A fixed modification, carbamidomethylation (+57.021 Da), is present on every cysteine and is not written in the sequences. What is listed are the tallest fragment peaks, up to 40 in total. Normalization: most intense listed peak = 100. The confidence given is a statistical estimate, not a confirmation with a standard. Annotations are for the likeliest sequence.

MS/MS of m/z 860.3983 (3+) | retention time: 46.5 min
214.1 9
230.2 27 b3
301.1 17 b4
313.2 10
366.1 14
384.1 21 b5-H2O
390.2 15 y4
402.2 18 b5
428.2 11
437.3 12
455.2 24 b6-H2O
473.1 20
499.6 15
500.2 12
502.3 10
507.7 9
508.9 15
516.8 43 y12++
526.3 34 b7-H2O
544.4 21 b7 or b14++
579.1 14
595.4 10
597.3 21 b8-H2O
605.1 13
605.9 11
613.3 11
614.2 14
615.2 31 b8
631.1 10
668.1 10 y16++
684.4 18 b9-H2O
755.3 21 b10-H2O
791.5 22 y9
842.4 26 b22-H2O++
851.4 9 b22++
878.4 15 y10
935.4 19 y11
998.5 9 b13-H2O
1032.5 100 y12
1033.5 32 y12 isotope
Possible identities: {"SAAATAAASAATAASAASGSPGSGEGSAGGEK": "fairly confident"}
Formula: C101H167N33O46 | Theoretical neutral mass: 2578.1743 Da | Share of listed intensity explained: 71% | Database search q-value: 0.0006 | Cleavage: one end was not made by the enzyme

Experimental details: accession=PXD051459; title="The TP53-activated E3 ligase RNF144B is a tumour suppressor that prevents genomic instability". Material from Mus musculus was analysed. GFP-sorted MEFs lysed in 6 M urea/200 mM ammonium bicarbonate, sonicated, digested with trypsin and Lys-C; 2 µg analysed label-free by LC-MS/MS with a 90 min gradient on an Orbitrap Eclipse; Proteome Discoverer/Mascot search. The sample: material: oncogene-expressing (E1A, HRas G12V) mouse embryonic fibroblasts; genotype: control shRNA (Renilla); medium: DMEM with 10% FBS. Digested with trypsin. Precursors were fragmented using HCD; instrument: Orbitrap Eclipse. Fragment masses are of low resolution, good to about 0.5 m/z.